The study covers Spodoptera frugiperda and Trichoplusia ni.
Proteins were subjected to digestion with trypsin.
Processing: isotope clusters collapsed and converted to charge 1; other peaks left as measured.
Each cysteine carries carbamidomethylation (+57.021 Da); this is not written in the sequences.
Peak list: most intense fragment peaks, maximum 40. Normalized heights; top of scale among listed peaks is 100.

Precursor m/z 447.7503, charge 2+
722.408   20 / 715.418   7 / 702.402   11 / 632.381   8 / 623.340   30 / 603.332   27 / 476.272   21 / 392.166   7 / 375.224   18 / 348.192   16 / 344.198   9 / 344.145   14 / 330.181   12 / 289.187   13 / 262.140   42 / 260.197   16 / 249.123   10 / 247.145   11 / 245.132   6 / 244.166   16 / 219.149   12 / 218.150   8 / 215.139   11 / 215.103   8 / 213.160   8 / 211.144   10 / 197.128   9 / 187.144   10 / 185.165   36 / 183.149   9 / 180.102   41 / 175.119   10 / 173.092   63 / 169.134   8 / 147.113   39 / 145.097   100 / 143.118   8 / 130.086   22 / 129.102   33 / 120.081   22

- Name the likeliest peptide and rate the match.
  TAVFTIDK (prob. 0.99)

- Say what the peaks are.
  145.097 a2, 173.092 b2, 262.140 y2, 147.113 y1, 129.102 y1-H2O, 623.340 y5, 120.081 imm F, 130.086 y1-NH3, 476.272 y4, 722.408 y6, 375.224 y3, 244.166 a3, 348.192 int VFT, 219.149 int VF-CO, 330.181 int VFT-H2O, 247.145 int VF, 215.139 int TI, 187.144 int TI-CO, 249.123 int FT, 197.128 int TI-H2O

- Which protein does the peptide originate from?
  Dedicator of cytokinesis protein 1 isoform X1 (LOC118270288, A0A9R0DUZ3, Spodoptera frugiperda), residues 147 to 154 (not unique: other genes encoding it, 3).